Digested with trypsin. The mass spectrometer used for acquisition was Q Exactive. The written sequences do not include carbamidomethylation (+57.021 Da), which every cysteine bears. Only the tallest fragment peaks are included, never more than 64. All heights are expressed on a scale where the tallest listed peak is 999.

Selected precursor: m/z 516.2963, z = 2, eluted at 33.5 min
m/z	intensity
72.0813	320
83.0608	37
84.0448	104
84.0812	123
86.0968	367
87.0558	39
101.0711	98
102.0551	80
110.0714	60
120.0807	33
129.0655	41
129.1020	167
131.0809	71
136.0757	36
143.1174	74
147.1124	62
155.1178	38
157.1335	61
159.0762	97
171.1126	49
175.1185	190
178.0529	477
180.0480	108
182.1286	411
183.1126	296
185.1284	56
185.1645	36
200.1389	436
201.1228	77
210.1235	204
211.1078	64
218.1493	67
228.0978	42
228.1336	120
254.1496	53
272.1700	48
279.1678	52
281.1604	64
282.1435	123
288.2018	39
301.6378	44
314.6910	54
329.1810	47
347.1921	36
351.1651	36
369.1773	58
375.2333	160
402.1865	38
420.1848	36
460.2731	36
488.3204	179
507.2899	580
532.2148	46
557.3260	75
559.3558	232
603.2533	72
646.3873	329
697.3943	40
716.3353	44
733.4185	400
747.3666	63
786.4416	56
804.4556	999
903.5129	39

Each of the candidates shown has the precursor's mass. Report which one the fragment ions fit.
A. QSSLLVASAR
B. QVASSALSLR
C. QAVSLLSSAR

QVASSALSLR, choice B.

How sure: 99%
Peaks accounted for: {"72.0813": "Imm-V", "84.0448": "Imm-Q-NH3", "86.0968": "Imm-L/I", "101.0711": "a1+", "131.0809": "internal AS-CO", "143.1174": "internal VA-CO", "157.1335": "internal AL-CO", "159.0762": "internal AS", "171.1126": "internal VA", "175.1185": "y1+", "183.1126": "internal LS-H2O", "185.1284": "internal AL", "200.1389": "a2+", "201.1228": "internal LS", "210.1235": "b2-H2O+", "211.1078": "b2-NH3+", "228.1336": "b2+", "281.1604": "b3-H2O+", "282.1435": "b3-NH3+", "288.2018": "y2+", "314.6910": "y6-H2O++", "369.1773": "b4-NH3+", "375.2333": "y3+", "488.3204": "y4+", "507.2899": "precursor-H2O++", "559.3558": "y5+", "646.3873": "y6+", "733.4185": "y7+", "786.4416": "y8-H2O+", "804.4556": "y8+"}